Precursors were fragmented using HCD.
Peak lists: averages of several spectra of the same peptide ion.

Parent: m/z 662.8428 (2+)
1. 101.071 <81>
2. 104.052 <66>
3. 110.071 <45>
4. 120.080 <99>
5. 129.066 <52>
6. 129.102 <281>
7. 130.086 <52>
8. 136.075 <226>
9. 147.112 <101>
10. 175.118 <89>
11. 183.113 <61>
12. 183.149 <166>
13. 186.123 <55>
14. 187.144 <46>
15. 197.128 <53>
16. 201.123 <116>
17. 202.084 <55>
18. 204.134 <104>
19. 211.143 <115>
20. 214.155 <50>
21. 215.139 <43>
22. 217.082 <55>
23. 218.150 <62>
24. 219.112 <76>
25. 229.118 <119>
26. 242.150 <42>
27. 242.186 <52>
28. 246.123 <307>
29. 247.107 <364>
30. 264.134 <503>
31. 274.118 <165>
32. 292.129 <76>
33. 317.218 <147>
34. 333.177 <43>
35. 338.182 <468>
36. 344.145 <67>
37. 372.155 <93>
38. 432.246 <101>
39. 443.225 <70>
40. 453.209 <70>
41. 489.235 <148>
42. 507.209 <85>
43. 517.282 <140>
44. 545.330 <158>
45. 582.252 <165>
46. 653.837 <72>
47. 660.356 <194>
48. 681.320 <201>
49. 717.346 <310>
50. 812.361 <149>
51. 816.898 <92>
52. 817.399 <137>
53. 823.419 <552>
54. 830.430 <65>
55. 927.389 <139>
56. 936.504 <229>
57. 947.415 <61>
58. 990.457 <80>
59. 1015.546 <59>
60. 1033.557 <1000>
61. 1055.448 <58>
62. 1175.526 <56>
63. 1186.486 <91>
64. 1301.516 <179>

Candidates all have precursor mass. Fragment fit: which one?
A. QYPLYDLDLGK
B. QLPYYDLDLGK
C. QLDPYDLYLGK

(A)
Per candidate, the matched b and y ions number 11 for A, 8 for B and 4 for C.

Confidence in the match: very high
Assigned peaks: {"1033.557": "y9", "823.419": "y7", "264.134": "a2", "717.346": "internal-PLYDLD", "129.102": "y1-H2O", "936.504": "y8", "136.075": "immonium Y", "660.356": "y6", "183.149": "internal-PL-CO", "274.118": "b2-H2O", "545.330": "y5", "489.235": "internal-PLYD", "317.218": "y3", "517.282": "y9++", "229.118": "internal-DL", "201.123": "internal-DL-CO", "211.143": "internal-PL", "204.134": "y2", "432.246": "y4", "147.112": "y1", "372.155": "b3-NH3", "507.209": "internal-YDLD", "101.071": "a1", "990.457": "b8-H2O", "292.129": "b2", "653.837": "precursor-H2O++", "344.145": "internal-DLD", "1015.546": "y9-H2O", "186.123": "y2-H2O", "130.086": "y1-NH3"}